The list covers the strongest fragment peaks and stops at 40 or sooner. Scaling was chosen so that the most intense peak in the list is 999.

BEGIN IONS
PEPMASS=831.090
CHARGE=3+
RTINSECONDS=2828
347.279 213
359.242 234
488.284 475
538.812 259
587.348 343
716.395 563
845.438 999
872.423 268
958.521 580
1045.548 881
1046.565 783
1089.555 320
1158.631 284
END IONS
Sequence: ASADVLGLYGAADELSLEEVEALR
Assignment confidence: 90%
Competing matches: -
PTMs: none
Elemental formula: C108H175N27O40
Calculated monoisotopic mass: 2490.2490 Da
Protein match: Uncharacterized protein (FEAC_08180, A0A0D8FWQ9)
Protein positions: 86-109
Peak identities:
- 359.242: y3
- 488.284: y4
- 587.348: y5
- 716.395: y6
- 845.438: y7
- 958.521: y8
- 1045.548: y9
- 1158.631: y10
- 1089.555: b12

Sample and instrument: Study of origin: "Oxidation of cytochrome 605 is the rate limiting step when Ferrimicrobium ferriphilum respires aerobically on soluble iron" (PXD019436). Species: Ferrimicrobium acidiphilum DSM 19497. The sample: strain: DSM 19497; material: cells. Enzyme used for proteolysis: trypsin. Acquisition details: instrument Orbitrap Fusion, fragmentation HCD.